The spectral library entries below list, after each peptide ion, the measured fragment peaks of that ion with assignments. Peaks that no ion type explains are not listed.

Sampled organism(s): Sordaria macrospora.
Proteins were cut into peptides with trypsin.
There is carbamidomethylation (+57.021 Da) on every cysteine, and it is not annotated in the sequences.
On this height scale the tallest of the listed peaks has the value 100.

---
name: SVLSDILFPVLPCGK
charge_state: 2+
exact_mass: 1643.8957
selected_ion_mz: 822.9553
data:
  1345.712: 11  # y12+
  1258.682: 6  # y11+
  1143.656: 8  # y10+
  1030.576: 27  # y9+
  917.489: 50  # y8+
  770.421: 82  # y7+
  710.401: 6  # b7-H2O+
  615.334: 9  # b6+
  597.324: 18  # b6-H2O+
  587.340: 4  # a6+
  574.300: 17  # y5+
  502.248: 10  # b5+
  484.240: 20  # b5-H2O+
  461.216: 100  # y4+
  457.280: 3  # internal LFPV
  443.203: 6  # y4-H2O+
  429.232: 11  # internal LSDI
  387.222: 2  # b4+
  369.213: 3  # b4-H2O+
  364.165: 9  # y3+
  316.149: 19  # internal LSD
  310.211: 5  # internal PVL
  300.190: 12  # b3+
  298.139: 8  # internal LSD-H2O
  282.180: 5  # b3-H2O+
  258.090: 7  # internal PC
  227.175: 3  # internal IL
  204.134: 2  # y2+
  201.123: 5  # internal LS
  197.129: 4  # internal PV
  187.107: 23  # b2+
  159.112: 15  # a2+
  129.102: 3  # y1-H2O+
  120.078: 7  # immonium F
Estimated probability: 99%

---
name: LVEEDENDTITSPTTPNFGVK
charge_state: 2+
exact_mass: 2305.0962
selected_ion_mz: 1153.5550
data:
  1362.703: 15  # y13+
  1261.674: 22  # y12+
  1148.593: 81  # y11+
  1131.552: 2  # y11-NH3+
  1047.541: 50  # y10+
  1045.419: 4  # b9+
  1030.518: 3  # y10-NH3+
  1027.410: 6  # b9-H2O+
  960.514: 100  # y9+
  927.349: 2  # b8-NH3+
  863.465: 2  # y8+
  762.407: 11  # y7+
  715.320: 3  # b6+
  661.366: 93  # y6+
  644.341: 3  # y6-NH3+
  586.266: 2  # b5+
  568.259: 2  # b5-H2O+
  515.264: 3  # y10-H2O++
  474.142: 2  # internal DEND
  471.241: 2  # b4+
  450.270: 3  # y4+
  416.193: 4  # internal PNFG
  374.119: 3  # internal EED
  359.119: 2  # internal DEN
  358.160: 4  # internal VEE
  356.109: 8  # internal EED-H2O
  342.202: 6  # b3+
  303.202: 8  # y3+
  259.092: 3  # internal EE
  246.180: 2  # y2+
  245.076: 4  # internal ED
  215.138: 2  # internal TI
  213.160: 12  # b2+
  212.102: 3  # internal PN
  197.129: 1  # internal TI-H2O
  185.164: 15  # a2+
Estimated probability: 99%

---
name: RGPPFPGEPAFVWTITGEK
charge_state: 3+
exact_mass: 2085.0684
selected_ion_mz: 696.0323
data:
  1252.634: 6  # b12+
  1248.663: 13  # y11+
  1153.572: 24  # b11+
  1151.589: 5  # y10+
  1125.576: 6  # a11+
  1080.566: 29  # y9+
  1006.516: 46  # b10+
  978.510: 15  # a10+
  933.506: 36  # y8+
  838.417: 100  # b8+
  834.435: 79  # y7+
  816.419: 4  # y7-H2O+
  810.424: 27  # a8+
  709.374: 15  # b7+
  648.355: 36  # y6+
  624.836: 2  # y11++
  577.291: 2  # b11++
  555.304: 63  # b5+
  547.308: 14  # y5+
  527.308: 23  # a5+
  468.241: 2  # b9++
  452.214: 2  # internal PGEPA
  434.224: 25  # y4+
  416.216: 2  # y4-H2O+
  415.235: 4  # internal PAFV
  409.206: 2  # y7-NH3++
  381.175: 5  # internal PGEP
  333.177: 11  # y3+
  316.164: 14  # y6-NH3++
  311.178: 2  # b3+
  288.133: 2  # internal WT
  284.123: 23  # internal PGE
  169.097: 19  # internal PA
  159.091: 14  # immonium W
  155.081: 10  # internal GP
  147.110: 6  # y1+
Estimated probability: 99%

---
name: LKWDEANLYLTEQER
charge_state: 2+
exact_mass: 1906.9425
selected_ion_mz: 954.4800
data:
  1666.775: 100  # y13+
  1648.756: 3  # y13-H2O+
  1480.697: 63  # y12+
  1463.661: 3  # y12-NH3+
  1365.660: 42  # y11+
  1347.658: 5  # y11-H2O+
  1236.619: 48  # y10+
  1165.585: 47  # y9+
  1148.549: 2  # y9-NH3+
  1133.559: 7  # b9+
  1051.542: 30  # y8+
  970.503: 8  # b8+
  938.457: 70  # y7+
  897.935: 13  # y14++
  889.419: 2  # y14-NH3++
  857.421: 6  # b7+
  840.388: 2  # b7-NH3+
  775.395: 42  # y6+
  743.370: 8  # b6+
  672.334: 5  # b5+
  662.311: 34  # y5+
  561.262: 11  # y4+
  559.252: 2  # internal KWDE
  502.192: 3  # internal WDEA
  432.220: 12  # y3+
  431.156: 5  # internal WDE
  430.206: 3  # internal KWD
  428.266: 16  # b3+
  410.255: 2  # b3-H2O+
  304.162: 2  # y2+
  302.114: 4  # internal WD
  242.186: 22  # b2+
  225.159: 3  # b2-NH3+
  175.119: 11  # y1+
  159.092: 7  # immonium W
Estimated probability: 99%

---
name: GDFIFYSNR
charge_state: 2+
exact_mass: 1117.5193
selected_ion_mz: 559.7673
data:
  946.484: 2  # y7+
  799.413: 20  # y6+
  686.327: 100  # y5+
  669.299: 5  # y5-NH3+
  668.317: 2  # y5-H2O+
  539.258: 33  # y4+
  522.235: 2  # y4-NH3+
  433.208: 3  # b4+
  405.213: 4  # a4+
  376.194: 12  # y3+
  359.167: 3  # y3-NH3+
  320.124: 33  # b3+
  311.139: 2  # internal FY
  302.114: 3  # b3-H2O+
  292.129: 4  # a3+
  289.162: 2  # y2+
  283.144: 2  # internal FY-CO
  272.136: 3  # y2-NH3+
  263.103: 1  # internal DF
  261.160: 5  # internal FI
  235.107: 1  # internal DF-CO
  233.165: 15  # internal FI-CO
  175.119: 6  # y1+
  173.056: 3  # b2+
  158.093: 2  # y1-NH3+
  145.061: 1  # a2+
  136.076: 2  # immonium Y
  120.081: 78  # immonium F
  86.097: 15  # immonium L/I
Estimated probability: 99%